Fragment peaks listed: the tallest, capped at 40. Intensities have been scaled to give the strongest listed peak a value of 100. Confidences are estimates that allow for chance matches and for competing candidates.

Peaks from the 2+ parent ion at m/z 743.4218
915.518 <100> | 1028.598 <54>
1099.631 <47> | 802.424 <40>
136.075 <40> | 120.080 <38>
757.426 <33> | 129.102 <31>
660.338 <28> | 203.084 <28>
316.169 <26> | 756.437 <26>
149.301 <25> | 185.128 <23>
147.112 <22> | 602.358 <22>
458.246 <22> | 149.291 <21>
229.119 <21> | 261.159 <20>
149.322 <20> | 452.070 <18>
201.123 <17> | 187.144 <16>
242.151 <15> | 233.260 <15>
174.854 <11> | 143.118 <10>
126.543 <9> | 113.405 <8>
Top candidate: MALAAILEAGLDGIK, 99%
Modified residues: none
Formula: C66H116N16O20S
Monoisotopic mass: 1484.8273 Da
Precursor mass error: +1.2 ppm
Intensity explained: 58%
Backbone bonds with an ion: 8 of 14
Observed mass: 1484.829 Da
Order not shown by the fragments: M1-A2, E8-A9, G10-I14
Marked peaks:
915.518 <100> <y9> | 1028.598 <54> <y10>
1099.631 <47> <y11> | 802.424 <40> <y8>
136.075 <40> <?> | 120.080 <38> <?>
757.426 <33> <?> | 129.102 <31> <y1-H2O>
660.338 <28> <?> | 203.084 <28> <b2>
316.169 <26> <b3> | 756.437 <26> <?>
149.301 <25> <?> | 185.128 <23> <internal AL>
147.112 <22> <y1> | 602.358 <22> <y6>
458.246 <22> <b5> | 149.291 <21> <?>
229.119 <21> <internal LD> | 261.159 <20> <?>
149.322 <20> <?> | 452.070 <18> <?>
201.123 <17> <internal LD-CO> | 187.144 <16> <?>
242.151 <15> <internal AGL> | 233.260 <15> <?>
174.854 <11> <?> | 143.118 <10> <?>
126.543 <9> <?> | 113.405 <8> <?>

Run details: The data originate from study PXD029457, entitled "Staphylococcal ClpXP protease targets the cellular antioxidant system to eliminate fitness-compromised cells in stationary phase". Biological source: Staphylococcus aureus. The digesting enzyme was trypsin. Which instrument? Orbitrap Fusion Lumos.